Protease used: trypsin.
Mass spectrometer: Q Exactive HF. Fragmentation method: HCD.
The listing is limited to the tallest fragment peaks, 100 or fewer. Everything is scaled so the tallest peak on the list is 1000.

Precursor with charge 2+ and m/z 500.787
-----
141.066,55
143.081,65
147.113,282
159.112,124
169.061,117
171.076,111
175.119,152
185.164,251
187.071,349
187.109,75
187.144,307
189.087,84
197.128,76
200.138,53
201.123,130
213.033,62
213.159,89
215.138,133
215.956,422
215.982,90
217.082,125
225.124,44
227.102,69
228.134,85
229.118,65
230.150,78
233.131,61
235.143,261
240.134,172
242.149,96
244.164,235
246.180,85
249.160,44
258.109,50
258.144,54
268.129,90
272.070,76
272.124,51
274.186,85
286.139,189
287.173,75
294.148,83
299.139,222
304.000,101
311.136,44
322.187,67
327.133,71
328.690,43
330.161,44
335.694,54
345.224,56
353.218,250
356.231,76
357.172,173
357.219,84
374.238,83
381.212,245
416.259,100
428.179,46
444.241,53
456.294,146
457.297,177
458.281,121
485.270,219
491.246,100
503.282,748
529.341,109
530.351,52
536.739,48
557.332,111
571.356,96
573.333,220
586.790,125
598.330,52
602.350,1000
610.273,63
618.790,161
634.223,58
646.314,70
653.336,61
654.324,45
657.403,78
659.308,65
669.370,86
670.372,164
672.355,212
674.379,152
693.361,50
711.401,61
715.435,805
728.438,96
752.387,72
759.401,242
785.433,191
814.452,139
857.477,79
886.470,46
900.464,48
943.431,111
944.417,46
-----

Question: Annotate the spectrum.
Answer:
147.113 y1
169.061 b2-H2O
187.071 b2
246.180 y2
258.144 a3
268.129 b3-H2O
286.139 b3
356.231 y3-H2O
374.238 y3
381.212 b4-H2O
485.270 y4-H2O
503.282 y4
602.350 y5
715.435 y6

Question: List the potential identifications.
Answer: EGVLVEQVK, confident, 99%

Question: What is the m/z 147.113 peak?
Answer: At m/z 147.113 the ion is y1, which denotes the last residue (K), charge 1+.

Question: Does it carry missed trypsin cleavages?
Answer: None present.

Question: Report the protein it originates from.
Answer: Bis(5'-adenosyl)-triphosphatase ENPP4 (ENPP4, A2VDP5), residues 55 to 63.